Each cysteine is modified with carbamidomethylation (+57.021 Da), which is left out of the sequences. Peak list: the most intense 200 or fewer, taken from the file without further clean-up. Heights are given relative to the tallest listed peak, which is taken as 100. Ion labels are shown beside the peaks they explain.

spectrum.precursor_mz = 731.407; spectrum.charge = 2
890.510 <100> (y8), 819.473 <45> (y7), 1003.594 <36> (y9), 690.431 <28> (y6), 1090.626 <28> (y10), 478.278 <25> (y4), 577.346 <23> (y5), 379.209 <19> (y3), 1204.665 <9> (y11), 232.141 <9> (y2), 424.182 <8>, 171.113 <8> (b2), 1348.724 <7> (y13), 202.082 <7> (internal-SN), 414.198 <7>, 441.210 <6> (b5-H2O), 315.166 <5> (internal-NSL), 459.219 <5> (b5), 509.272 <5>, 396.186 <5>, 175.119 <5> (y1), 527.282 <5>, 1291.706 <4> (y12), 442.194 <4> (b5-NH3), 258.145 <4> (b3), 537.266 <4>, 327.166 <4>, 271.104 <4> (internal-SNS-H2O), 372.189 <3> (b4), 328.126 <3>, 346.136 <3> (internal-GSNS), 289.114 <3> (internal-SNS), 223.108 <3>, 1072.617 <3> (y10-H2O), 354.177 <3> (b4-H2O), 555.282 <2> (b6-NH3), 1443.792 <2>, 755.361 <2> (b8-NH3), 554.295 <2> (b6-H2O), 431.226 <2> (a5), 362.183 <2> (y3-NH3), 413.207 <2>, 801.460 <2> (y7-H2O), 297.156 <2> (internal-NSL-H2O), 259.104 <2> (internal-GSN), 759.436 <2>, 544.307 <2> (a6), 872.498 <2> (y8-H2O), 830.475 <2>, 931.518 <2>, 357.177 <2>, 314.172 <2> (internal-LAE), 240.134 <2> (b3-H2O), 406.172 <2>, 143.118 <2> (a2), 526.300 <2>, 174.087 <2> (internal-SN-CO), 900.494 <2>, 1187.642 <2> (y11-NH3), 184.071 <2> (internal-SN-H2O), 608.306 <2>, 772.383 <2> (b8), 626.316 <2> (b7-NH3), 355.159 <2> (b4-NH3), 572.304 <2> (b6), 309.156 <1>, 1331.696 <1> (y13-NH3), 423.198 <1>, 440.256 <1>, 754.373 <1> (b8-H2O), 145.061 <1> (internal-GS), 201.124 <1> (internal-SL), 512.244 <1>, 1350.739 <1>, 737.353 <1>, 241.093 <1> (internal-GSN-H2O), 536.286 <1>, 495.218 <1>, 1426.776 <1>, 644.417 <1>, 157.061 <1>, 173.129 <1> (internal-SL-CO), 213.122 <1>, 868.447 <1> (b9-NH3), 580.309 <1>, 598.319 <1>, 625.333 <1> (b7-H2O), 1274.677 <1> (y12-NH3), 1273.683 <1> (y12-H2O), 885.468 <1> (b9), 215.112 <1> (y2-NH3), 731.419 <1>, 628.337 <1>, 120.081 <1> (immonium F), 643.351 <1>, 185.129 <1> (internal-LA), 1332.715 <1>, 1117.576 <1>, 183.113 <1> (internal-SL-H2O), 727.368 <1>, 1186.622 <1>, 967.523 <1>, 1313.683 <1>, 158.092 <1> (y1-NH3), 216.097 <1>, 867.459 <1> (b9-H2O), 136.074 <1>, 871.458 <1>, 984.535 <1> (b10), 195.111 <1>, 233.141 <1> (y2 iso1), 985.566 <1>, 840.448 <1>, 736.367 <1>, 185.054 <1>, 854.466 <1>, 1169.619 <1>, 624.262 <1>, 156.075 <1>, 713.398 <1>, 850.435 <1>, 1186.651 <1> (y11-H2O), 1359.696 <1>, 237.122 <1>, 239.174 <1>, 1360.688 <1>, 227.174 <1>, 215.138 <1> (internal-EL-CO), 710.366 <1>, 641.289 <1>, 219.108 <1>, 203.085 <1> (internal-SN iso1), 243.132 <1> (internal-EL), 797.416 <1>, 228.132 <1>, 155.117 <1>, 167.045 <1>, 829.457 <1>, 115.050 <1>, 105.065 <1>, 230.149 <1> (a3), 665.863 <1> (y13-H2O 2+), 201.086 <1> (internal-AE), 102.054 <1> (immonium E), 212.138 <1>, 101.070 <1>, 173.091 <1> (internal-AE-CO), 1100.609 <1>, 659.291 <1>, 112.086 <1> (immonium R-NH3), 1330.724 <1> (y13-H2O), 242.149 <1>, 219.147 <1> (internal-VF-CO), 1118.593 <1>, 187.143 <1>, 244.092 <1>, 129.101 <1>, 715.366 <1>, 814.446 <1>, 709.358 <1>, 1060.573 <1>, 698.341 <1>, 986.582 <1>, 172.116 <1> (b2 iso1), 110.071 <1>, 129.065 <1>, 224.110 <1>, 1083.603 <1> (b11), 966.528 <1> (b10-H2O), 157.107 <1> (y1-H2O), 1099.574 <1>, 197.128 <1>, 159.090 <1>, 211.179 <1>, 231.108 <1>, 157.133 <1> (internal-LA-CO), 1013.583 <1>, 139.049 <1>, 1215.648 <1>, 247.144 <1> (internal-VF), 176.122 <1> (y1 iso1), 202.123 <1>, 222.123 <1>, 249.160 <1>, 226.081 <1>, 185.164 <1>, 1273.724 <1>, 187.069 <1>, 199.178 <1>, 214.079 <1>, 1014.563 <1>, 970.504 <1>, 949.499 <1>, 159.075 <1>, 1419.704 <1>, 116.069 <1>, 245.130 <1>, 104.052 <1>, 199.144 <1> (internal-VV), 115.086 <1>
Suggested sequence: LGSNSLAELVVFGR
Confidence: 0.99
Modifications: none
Chemical formula: C65H108N18O20

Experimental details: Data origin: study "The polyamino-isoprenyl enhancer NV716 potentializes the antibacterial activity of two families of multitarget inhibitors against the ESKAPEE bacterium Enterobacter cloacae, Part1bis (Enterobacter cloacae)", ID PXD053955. Taxonomy: Enterobacter cloacae. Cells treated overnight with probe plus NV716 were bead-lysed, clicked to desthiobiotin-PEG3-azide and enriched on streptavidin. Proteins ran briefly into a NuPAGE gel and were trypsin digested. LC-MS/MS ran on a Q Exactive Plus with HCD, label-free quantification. The sample: strain: ATCC 23355; material: cell lysate; extract: streptavidin enrichment of click-labelled proteins. Proteins were cut into peptides with trypsin. What were the spectra measured on? Q Exactive Plus. Note that fragments of known charge are reported as if singly charged.